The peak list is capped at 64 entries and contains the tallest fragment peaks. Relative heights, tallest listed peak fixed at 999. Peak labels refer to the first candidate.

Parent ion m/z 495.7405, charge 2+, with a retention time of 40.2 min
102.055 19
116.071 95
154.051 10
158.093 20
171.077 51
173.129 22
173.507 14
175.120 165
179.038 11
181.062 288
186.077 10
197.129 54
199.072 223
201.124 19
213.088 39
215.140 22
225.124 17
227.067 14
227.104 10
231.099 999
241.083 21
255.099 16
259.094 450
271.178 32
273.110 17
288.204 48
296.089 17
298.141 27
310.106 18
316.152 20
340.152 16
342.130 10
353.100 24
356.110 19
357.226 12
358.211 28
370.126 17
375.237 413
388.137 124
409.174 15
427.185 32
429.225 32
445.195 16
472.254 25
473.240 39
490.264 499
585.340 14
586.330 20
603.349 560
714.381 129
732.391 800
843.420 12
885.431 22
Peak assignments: 175.120 is y1 +R | 375.237 is y3 +VT | 490.264 is y4 +D | 603.349 is y5 +I | 732.391 is y6 +E | 259.094 is b2 +(+42.01)-ES | 388.137 is b3 +E | 158.093 is y1-NH3 | 357.226 is y3-H2O | 358.211 is y3-NH3 | 472.254 is y4-H2O | 473.240 is y4-NH3 | 585.340 is y5-H2O | 714.381 is y6-H2O | 241.083 is b2-H2O | 370.126 is b3-H2O | 231.099 is a2 | 173.129 is int. VT-CO | 201.124 is int. VT | 298.141 is int. DVT-H2O | 316.152 is int. DVT | 445.195 is int. SEID | 102.055 is immonium E
Best match: (+42.01)-ESEIDVTR
Estimated probability: 75%

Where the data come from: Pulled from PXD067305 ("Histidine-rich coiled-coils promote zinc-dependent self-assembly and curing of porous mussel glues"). Derived from Mytilus edulis. Digested with trypsin. The spectra were recorded on Orbitrap Fusion.